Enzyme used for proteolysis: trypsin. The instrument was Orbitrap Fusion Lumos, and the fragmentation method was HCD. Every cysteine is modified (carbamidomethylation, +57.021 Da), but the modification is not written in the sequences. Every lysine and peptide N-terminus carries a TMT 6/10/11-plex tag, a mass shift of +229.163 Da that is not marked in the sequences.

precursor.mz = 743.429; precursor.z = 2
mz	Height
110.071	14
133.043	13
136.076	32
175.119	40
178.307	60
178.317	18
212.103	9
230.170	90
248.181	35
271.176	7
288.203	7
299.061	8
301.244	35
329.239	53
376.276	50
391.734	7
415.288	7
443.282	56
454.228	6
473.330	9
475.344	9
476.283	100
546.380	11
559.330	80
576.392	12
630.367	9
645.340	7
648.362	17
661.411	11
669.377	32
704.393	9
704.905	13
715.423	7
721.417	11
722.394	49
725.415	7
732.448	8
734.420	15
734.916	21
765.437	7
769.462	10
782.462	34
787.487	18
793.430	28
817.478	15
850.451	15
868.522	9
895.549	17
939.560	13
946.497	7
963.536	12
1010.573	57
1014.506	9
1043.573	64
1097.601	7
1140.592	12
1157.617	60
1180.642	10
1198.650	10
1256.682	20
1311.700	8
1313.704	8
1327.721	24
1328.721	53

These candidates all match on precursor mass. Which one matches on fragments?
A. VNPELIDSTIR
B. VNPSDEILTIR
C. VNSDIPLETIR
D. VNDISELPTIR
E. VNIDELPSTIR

A = VNPELIDSTIR. Matched b and y ion counts: 15 for A, 8 for B, 9 for C, 8 for D and 10 for E.

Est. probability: 0.99
Fragment annotation:
* 476.283 = y4
* 230.170 = tag ion
* 1043.573 = y9
* 1157.617 = y10
* 1010.573 = b7
* 443.282 = b2
* 329.239 = b1
* 175.119 = y1
* 301.244 = a1
* 782.462 = b5
* 669.377 = b4
* 734.916 = precursor-NH3++
* 895.549 = b6
* 734.420 = precursor-H2O++
* 817.478 = y7
* 1140.592 = y10-NH3
* 1198.650 = b9
* 1180.642 = b9-H2O
* 212.103 = internal NP
* 704.393 = y6
* 288.203 = y2
* 271.176 = y2-NH3
* 1097.601 = b8
* 765.437 = b5-NH3
* 415.288 = a2
* 454.228 = internal NPEL